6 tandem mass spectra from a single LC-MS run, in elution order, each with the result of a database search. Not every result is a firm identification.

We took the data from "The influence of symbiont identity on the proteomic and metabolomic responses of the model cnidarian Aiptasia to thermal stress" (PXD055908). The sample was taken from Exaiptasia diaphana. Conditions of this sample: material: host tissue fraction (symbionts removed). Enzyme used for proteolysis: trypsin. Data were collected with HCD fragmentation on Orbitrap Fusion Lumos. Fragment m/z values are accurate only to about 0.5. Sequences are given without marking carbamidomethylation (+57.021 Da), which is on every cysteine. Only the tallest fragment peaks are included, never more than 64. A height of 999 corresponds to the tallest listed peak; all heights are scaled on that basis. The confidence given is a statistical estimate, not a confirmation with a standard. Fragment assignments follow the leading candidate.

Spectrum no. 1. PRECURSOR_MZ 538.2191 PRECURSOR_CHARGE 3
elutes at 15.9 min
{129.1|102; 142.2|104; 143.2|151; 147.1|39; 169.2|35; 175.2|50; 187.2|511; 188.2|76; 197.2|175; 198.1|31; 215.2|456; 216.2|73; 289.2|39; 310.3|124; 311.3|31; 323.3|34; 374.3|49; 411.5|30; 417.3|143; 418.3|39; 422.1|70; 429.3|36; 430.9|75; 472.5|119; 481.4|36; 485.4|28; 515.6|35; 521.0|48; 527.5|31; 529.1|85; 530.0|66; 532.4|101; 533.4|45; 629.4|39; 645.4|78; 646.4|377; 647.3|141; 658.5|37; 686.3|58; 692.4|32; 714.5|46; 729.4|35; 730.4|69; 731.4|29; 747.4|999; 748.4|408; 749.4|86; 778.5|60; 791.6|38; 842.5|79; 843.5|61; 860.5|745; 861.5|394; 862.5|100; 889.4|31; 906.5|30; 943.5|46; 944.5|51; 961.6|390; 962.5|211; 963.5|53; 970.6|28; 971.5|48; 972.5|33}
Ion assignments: none made
Plausible peptides: not identified

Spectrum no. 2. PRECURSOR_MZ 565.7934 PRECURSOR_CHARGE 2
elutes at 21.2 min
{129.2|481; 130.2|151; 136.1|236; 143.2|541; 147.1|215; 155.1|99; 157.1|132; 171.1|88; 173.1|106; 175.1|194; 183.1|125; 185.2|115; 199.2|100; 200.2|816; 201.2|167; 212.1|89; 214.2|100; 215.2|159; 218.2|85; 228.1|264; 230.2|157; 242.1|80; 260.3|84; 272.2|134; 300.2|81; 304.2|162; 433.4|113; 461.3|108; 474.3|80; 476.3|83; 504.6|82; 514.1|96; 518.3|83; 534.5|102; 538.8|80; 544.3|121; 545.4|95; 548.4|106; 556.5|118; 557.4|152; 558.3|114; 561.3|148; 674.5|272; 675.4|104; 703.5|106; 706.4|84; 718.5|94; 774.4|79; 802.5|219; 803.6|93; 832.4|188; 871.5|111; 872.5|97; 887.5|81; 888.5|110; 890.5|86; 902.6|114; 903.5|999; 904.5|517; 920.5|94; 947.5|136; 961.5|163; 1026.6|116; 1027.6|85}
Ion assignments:
ion	m/z
y1	175.1
a2	200.2
b2	228.1
y2	304.2
y3	433.4
y4-NH3	544.3
y4	561.3
y5	674.5
y5 isotope	675.4
y6	802.5
y6 isotope	803.6
y7	903.5
y7 isotope	904.5
Plausible peptides:
1) NITQLQEER: 98%
PTMs: none
Organism: Exaiptasia diaphana

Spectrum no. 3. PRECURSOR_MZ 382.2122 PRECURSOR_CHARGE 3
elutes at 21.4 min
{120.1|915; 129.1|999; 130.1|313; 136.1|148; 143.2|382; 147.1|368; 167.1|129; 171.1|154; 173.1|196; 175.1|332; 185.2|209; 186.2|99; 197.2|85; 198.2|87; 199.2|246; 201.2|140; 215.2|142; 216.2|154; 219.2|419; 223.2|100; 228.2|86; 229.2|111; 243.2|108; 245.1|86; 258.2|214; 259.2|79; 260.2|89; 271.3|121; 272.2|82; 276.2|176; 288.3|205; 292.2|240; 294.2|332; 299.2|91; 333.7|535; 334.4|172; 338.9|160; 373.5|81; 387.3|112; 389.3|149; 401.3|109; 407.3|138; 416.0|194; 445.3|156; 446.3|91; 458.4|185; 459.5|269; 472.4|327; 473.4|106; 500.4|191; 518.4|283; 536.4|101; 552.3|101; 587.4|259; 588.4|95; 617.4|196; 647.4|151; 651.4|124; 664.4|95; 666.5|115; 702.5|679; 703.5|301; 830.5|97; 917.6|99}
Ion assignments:
ion	m/z
y1-H2O	129.1
a2	143.2
y1	147.1
b2	171.1
a3	258.2
y2	260.2
b6 2+	294.2
y4	445.3
b5	458.4
b6	587.4
b6 isotope	588.4
Plausible peptides:
1) AVDGDELGKIK: 65%
2) none of these: 35%

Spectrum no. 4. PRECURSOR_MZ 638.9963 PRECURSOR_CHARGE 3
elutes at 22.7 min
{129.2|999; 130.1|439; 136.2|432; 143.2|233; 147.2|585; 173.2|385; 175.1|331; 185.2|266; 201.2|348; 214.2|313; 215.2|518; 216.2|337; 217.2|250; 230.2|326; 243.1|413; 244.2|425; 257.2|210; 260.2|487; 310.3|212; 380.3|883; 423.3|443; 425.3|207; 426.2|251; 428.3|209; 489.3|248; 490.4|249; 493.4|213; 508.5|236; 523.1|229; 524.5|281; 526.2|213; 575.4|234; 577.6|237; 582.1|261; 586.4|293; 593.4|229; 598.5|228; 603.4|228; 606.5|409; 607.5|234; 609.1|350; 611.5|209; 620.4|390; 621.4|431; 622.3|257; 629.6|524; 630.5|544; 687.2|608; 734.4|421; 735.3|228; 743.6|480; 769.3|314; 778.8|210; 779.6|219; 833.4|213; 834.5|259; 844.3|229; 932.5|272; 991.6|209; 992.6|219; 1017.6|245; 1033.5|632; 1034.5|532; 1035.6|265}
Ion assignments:
ion	m/z
y1	147.2
b2	230.2
y5	489.3
y10 2+	523.1
b5-NH3	526.2
y12 2+	609.1
y14 2+	687.2
y15 2+	743.6
y16 2+	778.8
Plausible peptides:
1) NDEALGVGDVKEKAPGTSK: 90%
PTMs: none
Organism: Exaiptasia diaphana

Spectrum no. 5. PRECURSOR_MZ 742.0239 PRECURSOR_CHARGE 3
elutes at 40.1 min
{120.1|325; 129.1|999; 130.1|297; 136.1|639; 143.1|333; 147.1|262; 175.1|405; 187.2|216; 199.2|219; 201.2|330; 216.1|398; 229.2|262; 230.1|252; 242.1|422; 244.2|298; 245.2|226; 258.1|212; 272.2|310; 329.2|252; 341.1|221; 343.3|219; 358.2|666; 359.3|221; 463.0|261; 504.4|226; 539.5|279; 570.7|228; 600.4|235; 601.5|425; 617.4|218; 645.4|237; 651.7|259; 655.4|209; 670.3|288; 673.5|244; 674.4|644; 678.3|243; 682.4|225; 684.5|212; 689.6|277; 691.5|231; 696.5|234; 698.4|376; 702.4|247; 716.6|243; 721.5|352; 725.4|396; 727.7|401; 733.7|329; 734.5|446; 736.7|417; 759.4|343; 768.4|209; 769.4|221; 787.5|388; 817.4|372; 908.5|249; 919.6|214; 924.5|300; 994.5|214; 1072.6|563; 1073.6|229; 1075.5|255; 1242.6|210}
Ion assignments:
ion	m/z
imm. Y	136.1
y1	175.1
a2	201.2
b2	229.2
a3	329.2
y4	504.4
y5	601.5
b6 or y12 2+	655.4
y6-H2O	684.5
y6	702.4
b13 2+	733.7
y7	759.4
b7	768.4
y10	1075.5
Plausible peptides:
1) DLKPSNIM[+15.9949]YADNSGTPESLR: 98%
PTMs: oxidation on M8
Organism: Exaiptasia diaphana

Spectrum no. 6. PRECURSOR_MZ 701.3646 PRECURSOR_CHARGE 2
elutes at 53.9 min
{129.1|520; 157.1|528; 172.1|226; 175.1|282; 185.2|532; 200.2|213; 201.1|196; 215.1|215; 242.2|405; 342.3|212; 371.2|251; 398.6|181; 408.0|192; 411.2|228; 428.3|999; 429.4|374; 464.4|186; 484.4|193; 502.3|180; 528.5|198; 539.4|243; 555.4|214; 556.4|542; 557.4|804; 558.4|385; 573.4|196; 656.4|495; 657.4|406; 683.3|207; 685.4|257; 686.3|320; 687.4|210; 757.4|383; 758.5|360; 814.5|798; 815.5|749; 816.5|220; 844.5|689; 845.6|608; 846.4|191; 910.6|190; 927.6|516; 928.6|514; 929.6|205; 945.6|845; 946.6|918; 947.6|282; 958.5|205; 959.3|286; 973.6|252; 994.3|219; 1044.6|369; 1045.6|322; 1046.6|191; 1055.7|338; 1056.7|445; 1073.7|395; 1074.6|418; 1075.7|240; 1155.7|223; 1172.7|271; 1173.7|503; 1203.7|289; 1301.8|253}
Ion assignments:
ion	m/z
y1-H2O	157.1
y1	175.1
y3-NH3	342.3
y9-H2O 2+	464.4
b6	687.4
y8	844.5
b9-H2O	910.6
y9	945.6
y10	1044.6
y11-H2O	1155.7
y11	1173.7
Plausible peptides:
1) LDEVTEVAADLAR: 65%
2) none of these: 35%